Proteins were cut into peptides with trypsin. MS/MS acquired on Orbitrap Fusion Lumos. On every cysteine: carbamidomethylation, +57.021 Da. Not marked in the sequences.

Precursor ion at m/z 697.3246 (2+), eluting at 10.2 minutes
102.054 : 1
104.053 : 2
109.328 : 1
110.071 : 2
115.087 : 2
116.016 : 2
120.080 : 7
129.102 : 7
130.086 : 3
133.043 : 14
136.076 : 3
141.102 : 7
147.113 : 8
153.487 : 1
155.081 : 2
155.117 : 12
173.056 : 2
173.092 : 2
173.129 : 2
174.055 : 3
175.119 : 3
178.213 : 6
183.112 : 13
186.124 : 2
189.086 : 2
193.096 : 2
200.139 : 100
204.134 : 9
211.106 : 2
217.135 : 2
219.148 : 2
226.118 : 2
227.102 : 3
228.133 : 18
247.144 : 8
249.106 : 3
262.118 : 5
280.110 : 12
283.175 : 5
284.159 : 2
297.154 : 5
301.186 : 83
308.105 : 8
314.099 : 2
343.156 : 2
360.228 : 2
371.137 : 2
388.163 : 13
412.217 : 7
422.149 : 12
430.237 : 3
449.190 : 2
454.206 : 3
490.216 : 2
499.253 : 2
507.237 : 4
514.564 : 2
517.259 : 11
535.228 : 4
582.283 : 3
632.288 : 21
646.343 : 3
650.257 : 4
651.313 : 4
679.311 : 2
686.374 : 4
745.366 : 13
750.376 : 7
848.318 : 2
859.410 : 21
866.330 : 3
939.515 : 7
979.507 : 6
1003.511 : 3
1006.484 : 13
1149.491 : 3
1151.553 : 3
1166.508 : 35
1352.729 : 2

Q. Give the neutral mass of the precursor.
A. With 1.00728 as the proton mass, (m/z − 1.00728) × 2 = 1392.635 Da.

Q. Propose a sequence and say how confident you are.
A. NICFNIDSEPGK [0.99]

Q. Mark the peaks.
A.
mz,ion
102.054,imm(E)
120.080,imm(F)
129.102,y1-18
130.086,y1-17
133.043,imm(C(cam))
147.113,y1
155.081,int(PG)
186.124,y2-18
200.139,a2
204.134,y2
211.106,b2-17
227.102,int(EP)
228.133,b2
262.118,int(FN)
280.110,int(CF-28)
283.175,y3-18
284.159,y3-17
301.186,y3
308.105,int(CF)
371.137,b3-17
388.163,b3
412.217,y4-18
422.149,int(CFN)
499.253,y5-18
507.237,a4
517.259,y5
535.228,b4
632.288,y6
745.366,y7
859.410,y8
1006.484,y9
1149.491,y10-17
1166.508,y10

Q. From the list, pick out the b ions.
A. b2, b3 and b4.

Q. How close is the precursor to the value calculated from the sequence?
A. Error in ppm: +0.2 (calculated m/z 697.3245).

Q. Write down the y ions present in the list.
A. y1, y2, y3, y5, y6, y7, y8, y9 and y10.